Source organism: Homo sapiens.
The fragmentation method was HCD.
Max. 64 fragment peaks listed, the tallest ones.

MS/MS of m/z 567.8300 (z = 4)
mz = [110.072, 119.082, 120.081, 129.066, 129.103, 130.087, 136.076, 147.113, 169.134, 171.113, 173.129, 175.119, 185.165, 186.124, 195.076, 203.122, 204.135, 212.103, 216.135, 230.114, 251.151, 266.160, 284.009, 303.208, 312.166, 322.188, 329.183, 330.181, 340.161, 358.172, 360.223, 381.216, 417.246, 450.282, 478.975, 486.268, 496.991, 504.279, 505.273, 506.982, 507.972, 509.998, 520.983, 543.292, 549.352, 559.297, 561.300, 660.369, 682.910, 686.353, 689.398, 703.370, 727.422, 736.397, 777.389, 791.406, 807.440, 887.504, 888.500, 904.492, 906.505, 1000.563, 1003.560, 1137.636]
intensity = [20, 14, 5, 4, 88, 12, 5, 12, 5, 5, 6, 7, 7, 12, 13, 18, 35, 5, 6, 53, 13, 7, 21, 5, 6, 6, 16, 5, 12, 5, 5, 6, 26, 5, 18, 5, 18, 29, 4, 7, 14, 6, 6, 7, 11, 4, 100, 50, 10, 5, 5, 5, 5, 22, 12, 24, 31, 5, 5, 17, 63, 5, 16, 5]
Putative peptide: KSKGQSSLALHKVIMVGSGGVGK [almost certain]
PTMs: none
Formula: C98H174N30O29S
Theoretical neutral mass: 2267.2784 Da
Explained intensity: 55%
From protein: Ras-related protein Ral-B (RALB, P11234)
Taxon: Homo sapiens
Observed mass: 2267.291 Da
Order not shown by the fragments: K1-S2, K3-S7, L8-A9
Fragment ions:
110.07,Imm-H
129.10,y1-H2O
130.09,y1-NH3
147.11,y1
186.12,y2-H2O
204.14,y2
216.14,b2
251.15,int(LH)
266.16,int(HK)
303.21,y3
322.19,int(ALH)
360.22,y4
417.25,y5
450.28,int(ALHK)
486.27,y6-H2O
504.28,y6
543.29,y7-H2O
561.30,y7
660.37,y8
682.91,b13^2
686.35,b7-NH3
703.37,b7
791.41,y9
887.50,b9
888.50,b9 iso1
904.49,y10
1000.56,b10
1003.56,y11
1137.64,b11